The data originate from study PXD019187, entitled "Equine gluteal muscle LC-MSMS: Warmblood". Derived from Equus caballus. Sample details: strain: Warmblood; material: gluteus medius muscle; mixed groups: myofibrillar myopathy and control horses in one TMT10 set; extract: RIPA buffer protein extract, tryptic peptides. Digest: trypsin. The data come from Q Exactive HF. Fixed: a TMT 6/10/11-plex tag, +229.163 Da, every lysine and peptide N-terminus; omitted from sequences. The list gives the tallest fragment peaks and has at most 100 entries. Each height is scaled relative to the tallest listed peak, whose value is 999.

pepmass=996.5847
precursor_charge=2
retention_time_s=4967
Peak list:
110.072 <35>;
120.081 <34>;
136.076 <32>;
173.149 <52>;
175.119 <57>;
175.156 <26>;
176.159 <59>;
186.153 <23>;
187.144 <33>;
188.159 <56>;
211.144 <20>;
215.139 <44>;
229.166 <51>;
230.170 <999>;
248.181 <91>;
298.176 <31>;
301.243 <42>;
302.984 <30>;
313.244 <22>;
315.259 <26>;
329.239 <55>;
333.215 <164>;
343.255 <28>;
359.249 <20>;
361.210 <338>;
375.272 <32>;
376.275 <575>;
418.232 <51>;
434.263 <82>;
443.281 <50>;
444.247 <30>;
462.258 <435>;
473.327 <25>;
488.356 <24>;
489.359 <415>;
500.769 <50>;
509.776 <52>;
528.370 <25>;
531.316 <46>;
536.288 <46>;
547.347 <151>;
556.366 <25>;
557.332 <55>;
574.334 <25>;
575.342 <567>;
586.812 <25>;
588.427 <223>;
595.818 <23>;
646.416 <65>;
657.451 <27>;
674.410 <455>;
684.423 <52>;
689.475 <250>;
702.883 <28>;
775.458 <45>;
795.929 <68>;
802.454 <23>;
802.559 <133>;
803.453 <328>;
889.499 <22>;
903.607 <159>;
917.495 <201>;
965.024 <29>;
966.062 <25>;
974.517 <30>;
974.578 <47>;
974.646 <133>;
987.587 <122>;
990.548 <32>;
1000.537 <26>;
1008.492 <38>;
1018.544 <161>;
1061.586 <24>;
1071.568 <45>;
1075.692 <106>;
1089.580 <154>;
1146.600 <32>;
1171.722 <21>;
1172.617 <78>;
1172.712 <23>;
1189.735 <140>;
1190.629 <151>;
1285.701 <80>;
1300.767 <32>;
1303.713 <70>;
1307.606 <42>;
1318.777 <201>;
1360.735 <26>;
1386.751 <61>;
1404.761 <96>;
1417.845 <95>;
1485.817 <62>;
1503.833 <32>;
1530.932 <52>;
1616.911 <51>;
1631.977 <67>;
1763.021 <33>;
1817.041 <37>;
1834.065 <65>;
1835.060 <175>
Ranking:
1) MTLVENTATLTVLK - 99%
Modified residues: only the fixed ones; Theoretical neutral mass: 1991.1742 Da; Error: -9.7 ppm; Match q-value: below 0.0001; From protein: Titin (TTN, A0A5F5PKC5); Measured neutral mass: 1991.155 Da; Order taken from the database: none
Peak assignments:
187.144,internal TL-CO
215.139,internal TL
230.170,tag ion
333.215,a1
359.249,y1-NH3
361.210,b1
376.275,y1
434.263,a2
444.247,b2-H2O
462.258,b2
489.359,y2
547.347,a3
557.332,b3-H2O
575.342,b3
588.427,y3
646.416,a4
674.410,b4
689.475,y4
775.458,a5
802.559,y5
803.453,b5
889.499,a6
903.607,y6
917.495,b6
974.646,y7
987.587,parent-H2O²⁺
990.548,a7
1000.537,b7-H2O
1018.544,b7
1061.586,a8
1071.568,b8-H2O
1075.692,y8
1089.580,b8
1171.722,y9-H2O
1172.617,b9-H2O
1172.712,y9-NH3
1189.735,y9
1190.629,b9
1285.701,b10-H2O
1300.767,y10-H2O
1303.713,b10
1318.777,y10
1386.751,b11-H2O
1404.761,b11
1417.845,y11
1485.817,b12-H2O
1503.833,b12
1530.932,y12
1616.911,b13
1631.977,y13